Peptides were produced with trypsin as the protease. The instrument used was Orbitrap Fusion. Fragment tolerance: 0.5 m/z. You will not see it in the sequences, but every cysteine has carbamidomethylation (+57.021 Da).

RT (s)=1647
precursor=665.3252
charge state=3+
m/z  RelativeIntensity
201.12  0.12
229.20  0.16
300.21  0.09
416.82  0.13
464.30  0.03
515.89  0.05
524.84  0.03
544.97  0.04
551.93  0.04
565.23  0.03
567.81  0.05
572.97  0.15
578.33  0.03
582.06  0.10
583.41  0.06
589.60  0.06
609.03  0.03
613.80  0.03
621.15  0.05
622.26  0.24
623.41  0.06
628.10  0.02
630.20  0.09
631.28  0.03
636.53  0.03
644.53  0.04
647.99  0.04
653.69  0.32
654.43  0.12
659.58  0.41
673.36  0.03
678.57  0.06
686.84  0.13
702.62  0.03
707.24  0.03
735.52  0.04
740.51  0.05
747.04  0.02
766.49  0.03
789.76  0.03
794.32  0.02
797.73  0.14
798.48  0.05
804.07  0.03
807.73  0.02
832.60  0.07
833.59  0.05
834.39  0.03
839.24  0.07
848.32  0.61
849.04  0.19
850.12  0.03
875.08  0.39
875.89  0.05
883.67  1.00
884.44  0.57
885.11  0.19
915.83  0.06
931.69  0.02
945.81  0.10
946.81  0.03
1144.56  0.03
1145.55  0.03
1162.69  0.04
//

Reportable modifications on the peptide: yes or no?
No, none.

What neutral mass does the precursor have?
Evaluating 3 × (m/z − 1.00728) gives 1992.954 Da.

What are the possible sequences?
DLATDDFNRNPIGTGPYK [secure]

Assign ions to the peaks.
883.67 (y16++); 848.32 (y15++); 659.58 (p-H2O+++); 622.26 (y6+); 229.20 (b2+); 572.97 (b10-H2O++); 797.73 (y14++); 416.82 (y8++); 686.84 (b12++); 201.12 (a2+ or b4++); 582.06 (b10++); 300.21 (b3+); 630.20 (b11++); 832.60 (y8+); 623.41 (y6+ M+1); 551.93 (y10++); 1162.69 (b10+); 735.52 (y7+); 565.23 (y5+); 464.30 (y4+); 609.03 (y11++); 1144.56 (b10-H2O+); 524.84 (b9++)

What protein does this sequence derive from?
ABC transporter substrate-binding protein (PTZ04_09165, A0ABT5UPT2), residues 177 to 194; the same sequence is also encoded elsewhere (other genes: 1).

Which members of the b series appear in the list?
b2, b3, b9, b10, b11 and b12.